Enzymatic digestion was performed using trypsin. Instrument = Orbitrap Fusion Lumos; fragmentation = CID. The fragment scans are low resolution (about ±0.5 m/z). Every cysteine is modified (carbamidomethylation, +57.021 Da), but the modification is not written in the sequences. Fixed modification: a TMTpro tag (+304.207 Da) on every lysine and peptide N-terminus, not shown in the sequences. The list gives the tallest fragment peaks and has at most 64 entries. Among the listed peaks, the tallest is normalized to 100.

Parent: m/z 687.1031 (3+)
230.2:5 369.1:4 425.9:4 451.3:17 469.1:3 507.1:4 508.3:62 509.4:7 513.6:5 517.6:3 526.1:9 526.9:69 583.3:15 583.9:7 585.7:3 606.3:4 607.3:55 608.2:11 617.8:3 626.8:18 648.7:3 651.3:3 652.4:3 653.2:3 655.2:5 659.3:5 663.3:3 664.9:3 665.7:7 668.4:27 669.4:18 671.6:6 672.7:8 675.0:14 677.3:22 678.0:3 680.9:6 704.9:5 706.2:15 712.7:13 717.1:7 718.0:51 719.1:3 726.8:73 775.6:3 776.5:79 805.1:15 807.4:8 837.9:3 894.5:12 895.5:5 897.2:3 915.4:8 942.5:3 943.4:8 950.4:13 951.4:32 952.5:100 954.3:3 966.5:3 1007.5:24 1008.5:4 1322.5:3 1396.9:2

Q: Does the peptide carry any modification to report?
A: No.

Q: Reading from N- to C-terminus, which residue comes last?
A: Lysine (K).

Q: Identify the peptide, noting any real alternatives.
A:
1. KLSDISTVVGK, 99%

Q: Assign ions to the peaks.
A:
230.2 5 ?
369.1 4 b1(2+)
425.9 4 b2(2+)
451.3 17 y1
469.1 3 ?
507.1 4 ?
508.3 62 y2
509.4 7 y2 isotope
513.6 5 ?
517.6 3 ?
526.1 9 ?
526.9 69 b4(2+)
583.3 15 b5(2+)
583.9 7 ?
585.7 3 ?
606.3 4 ?
607.3 55 y3
608.2 11 y3 isotope
617.8 3 b6-H2O(2+)
626.8 18 b6(2+)
648.7 3 ?
651.3 3 ?
652.4 3 ?
653.2 3 ?
655.2 5 ?
659.3 5 ?
663.3 3 ?
664.9 3 ?
665.7 7 ?
668.4 27 b7-H2O(2+)
669.4 18 ?
671.6 6 ?
672.7 8 ?
675.0 14 ?
677.3 22 b7(2+)
678.0 3 ?
680.9 6 ?
704.9 5 ?
706.2 15 y4
712.7 13 ?
717.1 7 ?
718.0 51 b8-H2O(2+)
719.1 3 ?
726.8 73 b8(2+)
775.6 3 ?
776.5 79 b9(2+)
805.1 15 b10(2+)
807.4 8 y5
837.9 3 ?
894.5 12 y6
895.5 5 y6 isotope
897.2 3 ?
915.4 8 ?
942.5 3 ?
943.4 8 ?
950.4 13 ?
951.4 32 ?
952.5 100 ?
954.3 3 ?
966.5 3 ?
1007.5 24 y7
1008.5 4 y7 isotope
1322.5 3 ?
1396.9 2 ?

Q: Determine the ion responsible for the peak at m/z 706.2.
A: Identity of m/z 706.2: y4 - the last 4 residues (VVGK), charge 1+.

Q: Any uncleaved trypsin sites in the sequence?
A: The enzyme failed to cut after K1, giving a count of 1.

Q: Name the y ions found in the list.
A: y1, y2, y3, y4, y5, y6 and y7.